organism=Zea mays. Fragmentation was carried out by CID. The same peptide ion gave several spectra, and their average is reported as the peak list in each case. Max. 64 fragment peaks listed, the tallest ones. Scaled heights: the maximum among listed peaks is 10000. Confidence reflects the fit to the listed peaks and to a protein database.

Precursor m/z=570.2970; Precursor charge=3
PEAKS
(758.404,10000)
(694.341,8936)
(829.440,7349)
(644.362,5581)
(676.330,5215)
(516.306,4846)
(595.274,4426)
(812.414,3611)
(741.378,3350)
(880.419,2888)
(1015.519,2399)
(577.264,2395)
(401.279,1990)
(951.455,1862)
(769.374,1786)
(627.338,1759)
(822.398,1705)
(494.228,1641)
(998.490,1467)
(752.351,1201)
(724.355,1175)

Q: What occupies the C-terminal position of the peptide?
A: It is arginine (R).

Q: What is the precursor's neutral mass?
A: Neutral mass = 3 × (m/z − 1.00728) = 1707.869 Da.

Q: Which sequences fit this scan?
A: IDHQTVWANQDLLR, near certain, 99%

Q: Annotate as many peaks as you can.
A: y3 +LLR 401.279; y4 +D 516.306; y5 +Q 644.362; y6 +N 758.404; y7 +A 829.440; y8 +W 1015.519; b4 494.228; b5 +T 595.274; b6 +V 694.341; b7 +W 880.419; b8 +A 951.455; y5-17 627.338; y6-17 741.378; y7-17 812.414; y8-17 998.490; b5-18 577.264; b6-18 676.330

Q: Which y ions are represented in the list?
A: y3, y4, y5, y6, y7 and y8.

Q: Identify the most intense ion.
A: That peak, m/z 758.404, is y6: the last 6 residues (NQDLLR), charge 1+.